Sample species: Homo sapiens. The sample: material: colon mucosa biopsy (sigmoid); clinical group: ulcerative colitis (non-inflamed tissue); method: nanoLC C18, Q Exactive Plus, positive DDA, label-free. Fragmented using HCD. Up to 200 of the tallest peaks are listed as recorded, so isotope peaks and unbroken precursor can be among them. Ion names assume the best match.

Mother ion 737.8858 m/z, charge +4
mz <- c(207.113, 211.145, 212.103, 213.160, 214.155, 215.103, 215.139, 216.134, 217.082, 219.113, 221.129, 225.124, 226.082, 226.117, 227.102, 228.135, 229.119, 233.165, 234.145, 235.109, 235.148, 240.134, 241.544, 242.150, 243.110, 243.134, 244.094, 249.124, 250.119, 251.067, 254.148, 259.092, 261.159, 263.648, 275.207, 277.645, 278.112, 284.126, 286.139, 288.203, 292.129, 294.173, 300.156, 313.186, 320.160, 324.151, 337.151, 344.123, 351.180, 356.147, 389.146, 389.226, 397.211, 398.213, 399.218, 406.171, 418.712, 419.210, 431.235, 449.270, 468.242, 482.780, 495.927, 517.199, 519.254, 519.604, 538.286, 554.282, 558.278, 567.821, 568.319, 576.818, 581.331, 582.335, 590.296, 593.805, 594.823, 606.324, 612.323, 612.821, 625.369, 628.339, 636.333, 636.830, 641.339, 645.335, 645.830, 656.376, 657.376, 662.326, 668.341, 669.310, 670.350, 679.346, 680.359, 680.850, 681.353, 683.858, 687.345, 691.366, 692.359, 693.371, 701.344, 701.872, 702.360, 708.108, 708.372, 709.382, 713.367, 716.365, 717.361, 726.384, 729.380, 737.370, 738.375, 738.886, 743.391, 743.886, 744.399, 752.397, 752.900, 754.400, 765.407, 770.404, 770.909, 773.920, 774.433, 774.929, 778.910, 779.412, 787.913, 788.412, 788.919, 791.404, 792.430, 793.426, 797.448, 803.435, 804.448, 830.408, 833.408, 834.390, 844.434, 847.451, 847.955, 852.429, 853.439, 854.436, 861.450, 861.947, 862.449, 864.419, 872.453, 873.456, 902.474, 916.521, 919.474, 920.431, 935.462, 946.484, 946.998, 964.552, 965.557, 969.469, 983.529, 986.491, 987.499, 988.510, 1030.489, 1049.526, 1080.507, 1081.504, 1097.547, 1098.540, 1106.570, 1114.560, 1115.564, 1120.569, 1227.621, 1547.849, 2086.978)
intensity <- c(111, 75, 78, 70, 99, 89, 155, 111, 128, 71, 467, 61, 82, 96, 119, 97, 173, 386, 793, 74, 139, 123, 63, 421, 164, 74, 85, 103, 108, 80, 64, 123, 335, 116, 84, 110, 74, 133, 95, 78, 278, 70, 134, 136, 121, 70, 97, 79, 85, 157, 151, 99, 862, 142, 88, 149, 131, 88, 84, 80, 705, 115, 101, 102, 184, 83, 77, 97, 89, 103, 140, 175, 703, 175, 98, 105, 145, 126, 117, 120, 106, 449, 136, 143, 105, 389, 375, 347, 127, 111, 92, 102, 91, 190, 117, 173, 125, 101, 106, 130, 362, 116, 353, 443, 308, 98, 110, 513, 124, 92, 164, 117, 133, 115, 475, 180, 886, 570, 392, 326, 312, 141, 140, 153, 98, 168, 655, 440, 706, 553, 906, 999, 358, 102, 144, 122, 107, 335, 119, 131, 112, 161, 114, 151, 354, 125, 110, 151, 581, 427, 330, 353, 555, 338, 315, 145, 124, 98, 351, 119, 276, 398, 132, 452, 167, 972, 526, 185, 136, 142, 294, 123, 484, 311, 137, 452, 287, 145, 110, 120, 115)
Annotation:
234.15 → y2
397.21 → y3
468.24 → y4
581.33 → y5
709.38 → y6
872.45 → y7
986.49 → y8
1114.56 → y9
1227.62 → y10
215.10 → b2
645.34 → b11(2+)
701.87 → b12(2+)
752.40 → b13(2+)
787.91 → b14(2+)
861.45 → b15(2+)
612.32 → b16(3+)
1120.57 → b19(2+)
216.13 → y2-H2O
226.12 → y4-NH3(2+)
691.37 → y6-H2O
692.36 → y6-NH3
854.44 → y7-H2O
969.47 → y8-NH3
1097.55 → y9-NH3
679.35 → y11-NH3(2+)
636.33 → b11-H2O(2+)
743.39 → b13-H2O(2+)
778.91 → b14-H2O(2+)
852.43 → b15-H2O(2+)
207.11 → int(AY-CO)
214.16 → int(LQ-CO)
215.14 → int(LT)
219.11 → int(AF)
229.12 → int(DL)
233.17 → int(FL-CO)
235.11 → int(AY)
242.15 → int(LQ)
243.11 → int(QN)
250.12 → int(NY-CO)
259.09 → int(EE)
261.16 → int(FL)
278.11 → int(NY)
292.13 → int(YQ)
313.19 → int(QLA)
320.16 → int(TAF)
406.17 → int(QNY)
519.25 → int(LQNY)
235.15 → y2 13C
398.21 → y3 13C
582.34 → y5 13C
636.83 → b11-H2O(2+) 13C
743.89 → b13-H2O(2+) 13C
752.90 → b13(2+) 13C
779.41 → b14-H2O(2+) 13C
788.41 → b14(2+) 13C
788.92 → b14(2+) 13C2
861.95 → b15(2+) 13C
862.45 → b15(2+) 13C2
873.46 → y7 13C
987.50 → y8 13C
988.51 → y8 13C2
1115.56 → y9 13C
Shortlist:
1. VDLKNTGREEFLTAFLQNYQLAYSK, almost certain, 99%
Chemical formula: C134H206N34O41 | Calculated monoisotopic mass: 2947.5080 Da | Precursor error: +2.1 ppm | Share of listed intensity explained: 53% | Organism: Homo sapiens | Neutral mass: 2947.514 Da